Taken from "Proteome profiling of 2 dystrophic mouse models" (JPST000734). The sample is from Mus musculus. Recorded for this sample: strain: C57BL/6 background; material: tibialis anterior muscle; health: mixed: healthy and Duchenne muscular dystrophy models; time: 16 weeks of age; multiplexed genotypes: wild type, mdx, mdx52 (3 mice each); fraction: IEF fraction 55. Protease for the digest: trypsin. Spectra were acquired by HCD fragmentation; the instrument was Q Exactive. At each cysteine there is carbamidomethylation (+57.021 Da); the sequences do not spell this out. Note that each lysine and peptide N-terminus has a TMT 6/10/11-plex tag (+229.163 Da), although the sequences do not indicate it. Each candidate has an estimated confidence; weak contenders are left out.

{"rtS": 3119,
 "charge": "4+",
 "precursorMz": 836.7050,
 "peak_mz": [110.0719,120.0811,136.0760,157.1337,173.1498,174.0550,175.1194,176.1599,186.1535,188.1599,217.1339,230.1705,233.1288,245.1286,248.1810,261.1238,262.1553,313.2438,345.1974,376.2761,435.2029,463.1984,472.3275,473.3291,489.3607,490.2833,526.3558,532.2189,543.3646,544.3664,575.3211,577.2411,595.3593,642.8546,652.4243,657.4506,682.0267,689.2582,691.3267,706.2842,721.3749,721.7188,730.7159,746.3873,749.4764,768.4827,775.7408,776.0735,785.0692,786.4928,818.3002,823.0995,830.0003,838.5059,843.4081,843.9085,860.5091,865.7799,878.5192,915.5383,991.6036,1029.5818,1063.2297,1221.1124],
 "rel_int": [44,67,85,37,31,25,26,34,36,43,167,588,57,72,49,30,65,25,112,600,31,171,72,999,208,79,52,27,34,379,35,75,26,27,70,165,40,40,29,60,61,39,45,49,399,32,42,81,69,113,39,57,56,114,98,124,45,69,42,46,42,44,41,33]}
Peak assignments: Imm-F (120.0811) | Imm-Y (136.0760) | intact tag (230.1705) | b1 (345.1974) | y1 (376.2761) | y2 (489.3607) | b5^2 (575.3211) | y8-NH3^2 (642.8546) | y3 (652.4243) | b3 (691.3267) | b7^2 (721.3749) | b11^3 (730.7159) | y4 (749.4764) | b12^3 (785.0692) | y9^2 (830.0003) | b9^2 (843.4081) | b9^2 13C (843.9085) | y5-H2O (860.5091) | b14^3 (865.7799) | y5 (878.5192) | y6 (991.6036)
ID: DQW(diox)TKYEEDKFYLEPYLK
ID confidence: 85%
Chemical formula: C146[13C]16H239N27[15N]4O44
Calculated mass: 3342.7835 Da
Error: +2.2 ppm
Share of listed intensity explained: 44%
Backbone bonds with an ion: 12 of 17
Source protein: Cytochrome b-c1 complex subunit 7 (Uqcrb, Q9D855)
Protein positions: 79-96
Neutral mass: 3342.791 Da